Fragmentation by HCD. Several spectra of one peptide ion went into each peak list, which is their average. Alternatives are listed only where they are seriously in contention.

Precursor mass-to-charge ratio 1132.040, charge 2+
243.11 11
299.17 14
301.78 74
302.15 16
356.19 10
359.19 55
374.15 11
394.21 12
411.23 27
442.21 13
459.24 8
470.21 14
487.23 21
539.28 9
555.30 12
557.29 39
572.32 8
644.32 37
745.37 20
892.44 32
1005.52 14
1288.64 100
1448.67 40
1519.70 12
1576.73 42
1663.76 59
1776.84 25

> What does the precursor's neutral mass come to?
First m/z − 1.00728, then × 2: 2262.065 Da.

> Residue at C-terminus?
K = lysine.

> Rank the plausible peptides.
- IGQGMLSGAC(+57.02)PGEIFTSPTPDK - high

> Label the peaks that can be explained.
- 1288.64: y12
- 1663.76: y16
- 359.19: y3
- 1576.73: y15
- 1448.67: y13
- 557.29: y5
- 644.32: y6
- 892.44: y8
- 1776.84: y17
- 487.23: b5
- 745.37: y7
- 302.15: GML internal
- 1005.52: y9
- 470.21: b5-NH3
- 299.17: b3
- 1519.70: y14
- 243.11: GQG internal
- 374.15: GQGM internal
- 356.19: b4
- 539.28: y5-H2O
- 459.24: a5

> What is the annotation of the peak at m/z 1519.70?
The m/z 1519.70 peak is y14, meaning the last 14 residues (ACPGEIFTSPTPDK), charge 1+.

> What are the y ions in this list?
y3, y5, y6, y7, y8, y9, y12, y13, y14, y15, y16 and y17.

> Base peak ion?
Peak m/z 1288.64 -> y12: the last 12 residues (PGEIFTSPTPDK), charge 1+.